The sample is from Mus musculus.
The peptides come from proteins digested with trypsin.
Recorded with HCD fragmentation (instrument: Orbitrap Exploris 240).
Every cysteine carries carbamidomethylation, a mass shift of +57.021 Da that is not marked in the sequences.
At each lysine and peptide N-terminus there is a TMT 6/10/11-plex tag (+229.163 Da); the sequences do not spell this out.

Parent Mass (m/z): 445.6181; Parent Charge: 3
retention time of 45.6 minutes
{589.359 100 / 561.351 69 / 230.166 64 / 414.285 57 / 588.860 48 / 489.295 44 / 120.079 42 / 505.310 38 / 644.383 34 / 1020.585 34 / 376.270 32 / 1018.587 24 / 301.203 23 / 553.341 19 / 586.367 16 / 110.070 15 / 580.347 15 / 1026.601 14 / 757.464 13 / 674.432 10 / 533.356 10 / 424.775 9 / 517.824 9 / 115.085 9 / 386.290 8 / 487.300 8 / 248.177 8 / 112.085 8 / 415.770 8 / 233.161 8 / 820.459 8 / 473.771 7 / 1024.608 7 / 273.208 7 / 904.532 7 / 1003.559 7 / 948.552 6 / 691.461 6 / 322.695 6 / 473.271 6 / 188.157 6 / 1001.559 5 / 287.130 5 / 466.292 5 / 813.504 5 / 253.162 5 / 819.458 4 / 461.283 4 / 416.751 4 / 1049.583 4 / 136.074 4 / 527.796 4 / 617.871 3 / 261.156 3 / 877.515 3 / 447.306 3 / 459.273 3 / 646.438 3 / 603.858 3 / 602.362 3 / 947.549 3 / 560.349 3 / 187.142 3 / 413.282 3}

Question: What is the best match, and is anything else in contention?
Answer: {"ALFIREK": "secure"}

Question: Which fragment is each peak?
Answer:
b3	561.35
intact tag	230.17
b2	414.29
imm(F)	120.08
y2	505.31
y3-NH3	644.38
y1	376.27
b1	301.20
y4-NH3	757.46
b4	674.43
a3	533.36
y6²⁺	517.82
a2	386.29
y2-H2O	487.30
imm(R-NH3)	112.09
b5²⁺	415.77
internal LF-CO	233.16
a1	273.21
y5-NH3	904.53
y3-NH3²⁺	322.70
b5-NH3	813.50
y2²⁺	253.16
y5²⁺	461.28
internal LF	261.16
a4	646.44

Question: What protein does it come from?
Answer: AMP deaminase 2 (Ampd2, Q9DBT5), residues 193 to 199.

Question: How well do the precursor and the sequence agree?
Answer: Compared with the calculated m/z (445.6235), the error amounts to -12.2 ppm.

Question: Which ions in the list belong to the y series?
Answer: y1, y2, y5 and y6.

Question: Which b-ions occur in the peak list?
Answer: b1, b2, b3, b4 and b5.